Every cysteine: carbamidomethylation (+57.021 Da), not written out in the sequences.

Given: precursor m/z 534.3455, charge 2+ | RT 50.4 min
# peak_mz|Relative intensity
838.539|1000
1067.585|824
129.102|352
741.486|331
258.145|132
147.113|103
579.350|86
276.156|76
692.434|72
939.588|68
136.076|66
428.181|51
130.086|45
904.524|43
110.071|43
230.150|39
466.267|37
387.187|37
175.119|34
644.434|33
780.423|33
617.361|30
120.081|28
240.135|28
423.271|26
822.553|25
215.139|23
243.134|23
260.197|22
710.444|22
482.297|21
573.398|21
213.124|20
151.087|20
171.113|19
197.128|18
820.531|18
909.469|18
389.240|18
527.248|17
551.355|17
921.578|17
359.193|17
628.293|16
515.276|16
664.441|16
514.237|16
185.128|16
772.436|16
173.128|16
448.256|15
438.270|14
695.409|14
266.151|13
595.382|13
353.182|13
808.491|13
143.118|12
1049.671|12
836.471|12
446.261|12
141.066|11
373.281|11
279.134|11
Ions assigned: {"147.113": "y(1) +K", "260.197": "y(2) +L", "373.281": "y(3) +L", "573.398": "y(5) +SI", "644.434": "y(6) +A", "741.486": "y(7) +P", "838.539": "y(8) +P", "939.588": "y(9) +T", "230.150": "b(2) +KT", "695.409": "b(7)", "808.491": "b(8) +L", "921.578": "b(9) +L", "129.102": "y(1)-H2O", "130.086": "y(1)-NH3", "820.531": "y(8)-H2O", "213.124": "b(2)-NH3", "266.151": "int(PPA)", "353.182": "int(PPAS)", "466.267": "int(PPASI)", "482.297": "int(PASIL)", "579.350": "int(PPASIL)", "595.382": "int(PASILL)"}
Call: KTPPASILLK
Certainty: very high
Modified residues: none | Chemical formula: C50H90N12O13 | Theoretical neutral mass: 1066.6750 Da | Precursor error: +1.3 ppm | Explained intensity: 54% | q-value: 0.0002 | Termini: one end was not made by the enzyme | Order not fixed by the main ion series: S6-I7

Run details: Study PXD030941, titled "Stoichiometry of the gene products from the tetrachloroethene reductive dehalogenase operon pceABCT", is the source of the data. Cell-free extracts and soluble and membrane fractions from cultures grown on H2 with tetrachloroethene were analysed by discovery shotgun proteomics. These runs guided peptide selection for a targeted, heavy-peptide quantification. Proteolysis was carried out with trypsin. The instrument used was Orbitrap Exploris 480.